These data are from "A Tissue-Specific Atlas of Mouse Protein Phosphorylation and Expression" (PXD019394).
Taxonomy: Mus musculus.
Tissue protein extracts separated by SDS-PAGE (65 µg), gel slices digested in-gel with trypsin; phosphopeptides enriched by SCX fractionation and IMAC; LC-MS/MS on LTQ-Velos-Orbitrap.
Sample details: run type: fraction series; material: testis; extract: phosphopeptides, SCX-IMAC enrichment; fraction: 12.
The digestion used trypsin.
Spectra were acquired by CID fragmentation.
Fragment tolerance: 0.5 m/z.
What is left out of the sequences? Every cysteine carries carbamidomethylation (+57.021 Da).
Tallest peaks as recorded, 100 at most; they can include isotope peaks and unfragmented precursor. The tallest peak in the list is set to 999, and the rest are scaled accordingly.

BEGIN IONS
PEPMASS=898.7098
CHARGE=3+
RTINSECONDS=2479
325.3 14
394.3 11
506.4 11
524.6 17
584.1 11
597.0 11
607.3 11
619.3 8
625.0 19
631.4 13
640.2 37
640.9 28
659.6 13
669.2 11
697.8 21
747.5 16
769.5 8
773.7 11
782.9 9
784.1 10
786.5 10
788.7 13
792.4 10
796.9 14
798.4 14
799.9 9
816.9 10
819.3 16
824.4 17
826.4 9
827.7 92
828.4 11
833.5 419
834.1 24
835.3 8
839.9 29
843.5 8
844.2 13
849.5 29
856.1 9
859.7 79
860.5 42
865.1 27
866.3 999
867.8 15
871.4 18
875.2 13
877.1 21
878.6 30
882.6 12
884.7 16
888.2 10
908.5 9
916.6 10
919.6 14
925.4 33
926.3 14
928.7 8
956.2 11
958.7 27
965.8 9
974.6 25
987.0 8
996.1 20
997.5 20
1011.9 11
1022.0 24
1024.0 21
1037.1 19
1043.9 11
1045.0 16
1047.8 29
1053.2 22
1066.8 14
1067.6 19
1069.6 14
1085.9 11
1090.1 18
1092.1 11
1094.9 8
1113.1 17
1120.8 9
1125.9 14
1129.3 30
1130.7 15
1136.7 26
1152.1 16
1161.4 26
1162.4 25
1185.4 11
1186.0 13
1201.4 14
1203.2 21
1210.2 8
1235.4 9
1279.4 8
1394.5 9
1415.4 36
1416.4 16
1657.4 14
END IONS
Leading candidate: RVS[Phospho]S[Phospho]DEEHTVDSCIGDIKTETR
Reliability: 95%
Next best: n/a
Mods: phosphorylation on S3 and phosphorylation on S4
Formula: C101H170N32O48P2S
Theoretical neutral mass: 2693.1041 Da
Error: +1.3 ppm
Explained intensity: 41%
Taxon: Mus musculus
Order not fixed by the main ion series: R1-S4, D5-E6, E7-D11, S12-D16, I17-R22
Peak assignments: prec-98^3 = 866.3, y11^2 = 640.2, b11 = 1415.4, b16-98^2 = 925.4, b7-98 = 865.1, b20-98^2 = 1161.4, b16^2 = 974.6, b17-18^2 = 1022.0, b6 = 834.1, y18^2 = 1053.2, b11 M+1 = 1416.4, b6 M+1 = 835.3